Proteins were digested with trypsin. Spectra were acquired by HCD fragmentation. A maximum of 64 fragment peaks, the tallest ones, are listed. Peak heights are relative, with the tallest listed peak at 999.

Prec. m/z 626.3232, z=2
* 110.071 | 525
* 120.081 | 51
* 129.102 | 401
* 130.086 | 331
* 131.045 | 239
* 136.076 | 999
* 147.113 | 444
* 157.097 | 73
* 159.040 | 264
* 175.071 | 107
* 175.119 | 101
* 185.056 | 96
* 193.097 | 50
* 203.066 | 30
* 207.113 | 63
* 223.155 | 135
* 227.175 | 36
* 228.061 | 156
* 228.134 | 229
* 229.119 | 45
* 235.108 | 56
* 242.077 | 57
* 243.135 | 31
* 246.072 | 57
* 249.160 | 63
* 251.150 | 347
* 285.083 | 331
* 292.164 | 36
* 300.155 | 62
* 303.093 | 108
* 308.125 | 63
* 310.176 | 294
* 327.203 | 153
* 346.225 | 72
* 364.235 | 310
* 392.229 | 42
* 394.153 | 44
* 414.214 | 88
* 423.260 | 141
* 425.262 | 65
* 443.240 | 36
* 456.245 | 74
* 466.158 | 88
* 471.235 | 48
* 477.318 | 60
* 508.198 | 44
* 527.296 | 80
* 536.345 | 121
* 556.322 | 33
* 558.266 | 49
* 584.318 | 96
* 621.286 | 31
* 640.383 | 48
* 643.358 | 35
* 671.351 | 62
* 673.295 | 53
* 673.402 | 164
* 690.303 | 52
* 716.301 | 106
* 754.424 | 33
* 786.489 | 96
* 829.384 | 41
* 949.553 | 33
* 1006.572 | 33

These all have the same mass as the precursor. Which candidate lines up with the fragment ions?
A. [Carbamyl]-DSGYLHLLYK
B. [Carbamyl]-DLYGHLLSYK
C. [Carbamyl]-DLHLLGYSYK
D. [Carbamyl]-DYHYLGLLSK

The answer is A, [Carbamyl]-DSGYLHLLYK. How many b and y ions match? 14 for A, 3 for B, 3 for C and 2 for D.

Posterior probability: 99%
What each peak is: 147.11 y1 | 310.18 y2 | 423.26 y3 | 536.35 y4 | 673.40 y5 | 786.49 y6 | 949.55 y7 | 1006.57 y8 | 159.04 b1 | 246.07 b2 | 303.09 b3 | 466.16 b4 | 716.30 b6 | 829.38 b7 | 129.10 y1-H2O | 130.09 y1-NH3 | 292.16 y2-H2O | 228.06 b2-H2O | 285.08 b3-H2O | 131.05 a1 | 223.16 int(LH-CO) | 227.18 int(LL) | 251.15 int(LH) | 308.13 int(SGY) | 364.24 int(LHL) | 414.21 int(YLH) | 471.24 int(GYLH) | 477.32 int(LHLL) | 527.30 int(YLHL) | 110.07 H immonium | 136.08 Y immonium